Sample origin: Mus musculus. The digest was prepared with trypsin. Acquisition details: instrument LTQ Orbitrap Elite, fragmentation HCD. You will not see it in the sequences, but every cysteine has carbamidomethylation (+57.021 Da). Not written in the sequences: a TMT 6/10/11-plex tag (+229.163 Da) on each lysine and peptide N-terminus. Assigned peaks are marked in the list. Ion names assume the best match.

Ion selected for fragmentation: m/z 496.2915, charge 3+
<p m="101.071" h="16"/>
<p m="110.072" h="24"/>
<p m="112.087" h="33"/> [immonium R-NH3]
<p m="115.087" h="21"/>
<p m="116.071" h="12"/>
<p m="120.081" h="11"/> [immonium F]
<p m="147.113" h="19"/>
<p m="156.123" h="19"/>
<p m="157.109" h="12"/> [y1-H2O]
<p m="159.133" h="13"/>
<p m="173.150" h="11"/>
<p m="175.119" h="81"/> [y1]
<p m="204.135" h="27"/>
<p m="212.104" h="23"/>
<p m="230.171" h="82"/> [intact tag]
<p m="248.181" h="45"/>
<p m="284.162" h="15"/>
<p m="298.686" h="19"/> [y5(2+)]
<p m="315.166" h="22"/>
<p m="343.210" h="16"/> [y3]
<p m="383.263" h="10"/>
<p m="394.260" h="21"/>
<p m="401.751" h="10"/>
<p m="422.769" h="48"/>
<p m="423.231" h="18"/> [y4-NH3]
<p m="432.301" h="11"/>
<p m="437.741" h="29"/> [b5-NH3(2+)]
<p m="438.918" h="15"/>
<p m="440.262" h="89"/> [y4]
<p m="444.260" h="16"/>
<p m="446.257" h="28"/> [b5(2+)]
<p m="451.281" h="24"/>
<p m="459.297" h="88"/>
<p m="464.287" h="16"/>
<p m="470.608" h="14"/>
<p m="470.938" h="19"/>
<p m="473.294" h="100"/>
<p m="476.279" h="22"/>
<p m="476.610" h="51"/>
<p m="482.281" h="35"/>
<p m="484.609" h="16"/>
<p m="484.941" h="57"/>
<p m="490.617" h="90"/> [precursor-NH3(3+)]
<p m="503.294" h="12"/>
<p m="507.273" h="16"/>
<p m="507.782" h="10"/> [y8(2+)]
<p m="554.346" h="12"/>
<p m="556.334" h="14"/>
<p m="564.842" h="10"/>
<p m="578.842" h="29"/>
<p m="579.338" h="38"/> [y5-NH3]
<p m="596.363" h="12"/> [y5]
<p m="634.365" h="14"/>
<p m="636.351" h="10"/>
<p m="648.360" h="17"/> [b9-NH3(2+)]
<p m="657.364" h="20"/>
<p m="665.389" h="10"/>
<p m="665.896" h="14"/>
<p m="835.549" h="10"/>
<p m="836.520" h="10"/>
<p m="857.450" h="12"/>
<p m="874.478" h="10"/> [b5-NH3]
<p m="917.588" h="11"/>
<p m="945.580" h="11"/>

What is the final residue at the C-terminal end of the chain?
Arginine, symbol R.

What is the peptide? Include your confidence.
1. RSRFDRPPAR	very strong, 98%

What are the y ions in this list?
y1, y3, y4, y5 and y8.

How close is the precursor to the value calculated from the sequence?
Compared with the calculated m/z (496.2899), the error amounts to +3.2 ppm.

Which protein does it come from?
Serine/arginine-rich splicing factor 7 (Srsf7, Q8BL97), residues 117 to 126.